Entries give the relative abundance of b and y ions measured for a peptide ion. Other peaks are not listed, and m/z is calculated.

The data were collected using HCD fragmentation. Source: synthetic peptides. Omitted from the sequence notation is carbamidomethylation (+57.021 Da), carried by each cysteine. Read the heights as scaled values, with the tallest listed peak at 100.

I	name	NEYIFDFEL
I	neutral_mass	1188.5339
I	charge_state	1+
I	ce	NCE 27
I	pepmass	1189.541
(244.093, 25) = b2
(261.145, 1) = y2
(407.156, 100) = b3
(408.213, 4) = y3
(520.240, 44) = b4
(667.309, 14) = b5
(670.308, 11) = y5
(782.336, 23) = b6
(783.392, 4) = y6
(929.404, 14) = b7
(946.456, 5) = y7
(1058.447, 11) = b8
//

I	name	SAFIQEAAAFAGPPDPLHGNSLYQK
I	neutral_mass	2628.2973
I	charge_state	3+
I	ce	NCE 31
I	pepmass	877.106
(147.113, 11) = y1
(159.076, 14) = b2
(275.171, 16) = y2
(306.145, 100) = b3
(419.229, 19) = b4
(438.235, 13) = y3
(473.741, 7) = y8++
(547.287, 3) = b5
(578.809, 8) = y10++
(638.351, 4) = y5
(676.330, 7) = b6
(733.375, 70) = y13++
(747.367, 8) = b7
(761.886, 49) = y14++
(797.405, 32) = y15++
(809.415, 19) = y7
(818.404, 6) = b8
(870.939, 23) = y16++
(889.441, 6) = b9
(906.457, 28) = y17++
(941.976, 20) = y18++
(946.474, 14) = y8
(977.495, 26) = y19++
(1040.000, 9) = b21++
(1042.016, 17) = y20++
(1106.045, 10) = y21++
(1156.611, 39) = y10
(1162.587, 6) = y22++
(1271.638, 5) = y11
(1271.640, 5) = y24++
(1368.691, 14) = y12
(1465.743, 22) = y13
(1522.765, 13) = y14
(1593.802, 10) = y15
//

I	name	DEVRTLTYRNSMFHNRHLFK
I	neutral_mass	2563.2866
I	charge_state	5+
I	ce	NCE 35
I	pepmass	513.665
(147.113, 100) = y1
(204.136, 5) = y3++
(234.147, 3) = y5+++
(245.077, 19) = b2
(250.627, 2) = b4++
(294.181, 29) = y2
(317.847, 4) = y7+++
(407.265, 4) = y3
(407.738, 6) = y6++
(476.267, 24) = y7++
(549.801, 14) = y8++
(583.963, 9) = y13+++
(601.294, 12) = b5
(617.646, 32) = y14+++
(655.341, 9) = y15+++
(668.336, 12) = b11++
(814.468, 6) = y6
//

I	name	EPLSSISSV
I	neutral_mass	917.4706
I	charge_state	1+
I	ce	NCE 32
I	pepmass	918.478
(205.118, 43) = y2
(227.103, 57) = b2
(292.150, 78) = y3
(340.187, 62) = b3
(427.219, 100) = b4
(579.298, 20) = y6
(627.335, 71) = b6
(714.367, 38) = b7
(789.435, 20) = y8
//

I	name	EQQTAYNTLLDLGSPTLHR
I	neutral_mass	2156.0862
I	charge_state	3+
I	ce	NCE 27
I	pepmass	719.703
(175.119, 14) = y1
(258.108, 29) = b2
(312.178, 25) = y2
(312.185, 25) = y5++
(355.701, 6) = y6++
(384.212, 8) = y7++
(386.167, 8) = b3
(425.262, 4) = y3
(440.754, 11) = y8++
(487.215, 4) = b4
(498.267, 9) = y9++
(526.310, 2) = y4
(554.809, 14) = y10++
(558.252, 4) = b5
(611.351, 9) = y11++
(623.362, 55) = y5
(661.875, 14) = y12++
(710.394, 37) = y6
(718.896, 37) = y13++
(721.315, 5) = b6
(767.416, 100) = y7
(800.428, 86) = y14++
(835.358, 2) = b7
(835.947, 56) = y15++
(880.500, 35) = y8
(886.471, 67) = y16++
(936.406, 7) = b8
(950.500, 39) = y17++
(995.527, 59) = y9
(1049.490, 3) = b9
(1108.611, 42) = y10
(1221.695, 8) = y11
(1277.601, 3) = b11
(1322.743, 5) = y12
(1436.786, 3) = y13
(1599.849, 1) = y14
//

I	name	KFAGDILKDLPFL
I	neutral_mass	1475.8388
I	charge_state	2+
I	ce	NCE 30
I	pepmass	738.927
(132.102, 2) = y1
(276.171, 15) = b2
(279.170, 15) = y2
(347.208, 8) = b3
(376.223, 100) = y3
(404.229, 3) = b4
(489.307, 9) = y4
(494.777, 4) = b9++
(519.256, 14) = b5
(537.316, 3) = y9++
(551.319, 8) = b10++
(599.845, 20) = b11++
(601.345, 5) = y11++
(604.334, 4) = y5
(632.340, 12) = b6
(673.379, 27) = b12++
(674.879, 1) = y12++
(732.429, 13) = y6
(745.424, 18) = b7
(845.513, 9) = y7
(873.519, 7) = b8
(958.597, 6) = y8
(988.546, 10) = b9
(1073.624, 8) = y9
(1101.630, 50) = b10
(1130.646, 7) = y10
(1201.683, 15) = y11
(1348.751, 7) = y12
//

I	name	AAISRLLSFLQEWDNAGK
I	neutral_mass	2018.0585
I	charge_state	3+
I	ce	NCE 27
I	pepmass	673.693
(147.113, 14) = y1
(256.166, 9) = b3
(345.664, 9) = y6++
(389.214, 10) = y4
(480.287, 14) = b9++
(499.299, 11) = b5
(504.241, 20) = y5
(530.757, 15) = y9++
(536.829, 14) = b10++
(612.383, 15) = b6
(665.380, 13) = b12++
(690.321, 69) = y6
(725.467, 22) = b7
(812.499, 28) = b8
(819.363, 69) = y7
(938.999, 16) = y16++
(947.422, 50) = y8
(959.567, 100) = b9
(1072.651, 28) = b10
//

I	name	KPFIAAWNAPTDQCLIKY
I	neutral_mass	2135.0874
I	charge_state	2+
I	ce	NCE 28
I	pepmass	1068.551
(226.155, 27) = b2
(310.176, 100) = y2
(373.223, 21) = b3
(423.260, 19) = y3
(486.307, 49) = b4
(536.344, 10) = y4
(557.345, 36) = b5
(628.382, 54) = b6
(656.838, 5) = b12++
(696.375, 16) = y5
(720.867, 16) = b13++
(800.882, 35) = b14++
(814.461, 45) = b7
(824.433, 36) = y6
(857.424, 19) = b15++
(913.967, 5) = b16++
(928.504, 32) = b8
(939.460, 6) = y7
(978.014, 5) = b17++
(999.541, 79) = b9
(1040.508, 4) = y8
(1137.561, 64) = y9
(1197.641, 8) = b11
(1208.598, 33) = y10
(1312.668, 30) = b12
(1322.641, 33) = y11
(1440.727, 12) = b13
(1508.720, 32) = y12
(1579.757, 25) = y13
(1600.758, 7) = b14
(1650.794, 28) = y14
(1713.842, 18) = b15
(1763.879, 8) = y15
(1910.947, 8) = y16
//